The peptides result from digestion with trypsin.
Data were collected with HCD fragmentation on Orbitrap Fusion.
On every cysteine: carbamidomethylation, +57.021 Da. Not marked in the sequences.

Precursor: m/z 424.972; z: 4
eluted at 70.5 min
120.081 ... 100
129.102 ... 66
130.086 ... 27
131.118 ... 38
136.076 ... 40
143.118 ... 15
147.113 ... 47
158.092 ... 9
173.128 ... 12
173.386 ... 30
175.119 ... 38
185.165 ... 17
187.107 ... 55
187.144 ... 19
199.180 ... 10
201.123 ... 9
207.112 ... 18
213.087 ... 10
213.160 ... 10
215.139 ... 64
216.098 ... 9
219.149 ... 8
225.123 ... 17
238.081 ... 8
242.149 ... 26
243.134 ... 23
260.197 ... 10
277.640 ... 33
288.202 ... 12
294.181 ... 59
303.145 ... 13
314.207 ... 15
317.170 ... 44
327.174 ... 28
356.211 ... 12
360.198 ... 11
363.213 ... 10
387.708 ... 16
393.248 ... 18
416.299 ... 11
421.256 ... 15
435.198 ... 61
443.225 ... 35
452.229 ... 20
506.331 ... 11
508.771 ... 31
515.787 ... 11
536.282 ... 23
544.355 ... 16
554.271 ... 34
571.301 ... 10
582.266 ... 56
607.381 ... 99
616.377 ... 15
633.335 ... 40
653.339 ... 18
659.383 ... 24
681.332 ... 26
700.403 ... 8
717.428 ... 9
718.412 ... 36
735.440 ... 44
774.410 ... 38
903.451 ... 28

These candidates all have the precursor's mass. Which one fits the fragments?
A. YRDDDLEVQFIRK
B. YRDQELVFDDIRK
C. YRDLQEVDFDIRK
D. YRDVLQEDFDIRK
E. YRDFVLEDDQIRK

Answer: E
b and y ion matches: 3 for A, 3 for B, 3 for C, 3 for D and 12 for E.

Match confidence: almost certain, 99%
Fragment assignments: 147.11: y1+; 416.30: y3+; 544.36: y4+; 659.38: y5+; 774.41: y6+; 387.71: y6++; 903.45: y7+; 452.23: y7++; 508.77: y8++; 435.20: b3+; 582.27: b4+; 681.33: b5+; 129.10: y1-H2O+; 130.09: y1-NH3+; 443.23: y7-H2O++; 303.15: b2-NH3+; 554.27: a4+; 653.34: a5+; 120.08: imm(F); 136.08: imm(Y)